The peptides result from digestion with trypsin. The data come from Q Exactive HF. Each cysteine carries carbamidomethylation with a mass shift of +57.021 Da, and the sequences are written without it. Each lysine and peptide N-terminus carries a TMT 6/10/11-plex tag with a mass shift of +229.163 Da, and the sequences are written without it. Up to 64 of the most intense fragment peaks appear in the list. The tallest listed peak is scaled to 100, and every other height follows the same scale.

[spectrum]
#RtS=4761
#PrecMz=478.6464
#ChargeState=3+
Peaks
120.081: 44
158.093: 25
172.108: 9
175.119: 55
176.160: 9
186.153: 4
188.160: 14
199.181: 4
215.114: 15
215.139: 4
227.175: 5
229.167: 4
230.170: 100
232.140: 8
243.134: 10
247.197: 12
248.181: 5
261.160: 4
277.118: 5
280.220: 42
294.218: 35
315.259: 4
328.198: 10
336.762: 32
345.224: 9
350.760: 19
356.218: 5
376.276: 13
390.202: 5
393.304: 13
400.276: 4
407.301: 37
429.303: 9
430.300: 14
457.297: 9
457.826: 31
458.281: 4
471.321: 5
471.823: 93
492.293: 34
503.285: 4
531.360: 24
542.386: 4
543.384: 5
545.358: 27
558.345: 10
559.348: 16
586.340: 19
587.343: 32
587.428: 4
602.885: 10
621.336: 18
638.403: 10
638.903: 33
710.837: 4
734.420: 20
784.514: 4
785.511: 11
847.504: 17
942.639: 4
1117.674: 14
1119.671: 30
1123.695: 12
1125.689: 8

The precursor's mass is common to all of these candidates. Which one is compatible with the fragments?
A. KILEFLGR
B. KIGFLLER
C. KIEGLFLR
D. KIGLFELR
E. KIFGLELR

Answer A: KILEFLGR.

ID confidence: very high
Fragment annotation:
Imm-F 120.081
y1-NH3+ 158.093
y1+ 175.119
int IL-CO 199.181
y2-NH3+ 215.114
int LE-CO 215.139
int IL 227.175
whole tag 230.170
y2+ 232.140
int LE 243.134
int FL 261.160
int EF 277.118
b1++ 294.218
y3-NH3+ 328.198
y3+ 345.224
b2++ 350.760
int ILE 356.218
int LEF 390.202
b3++ 407.301
b4++ 471.823
y4+ 492.293
int ILEF 503.285
b5++ 545.358
b1+ 587.428
y5+ 621.336
y6+ 734.420
y7+ 847.504
b4+ 942.639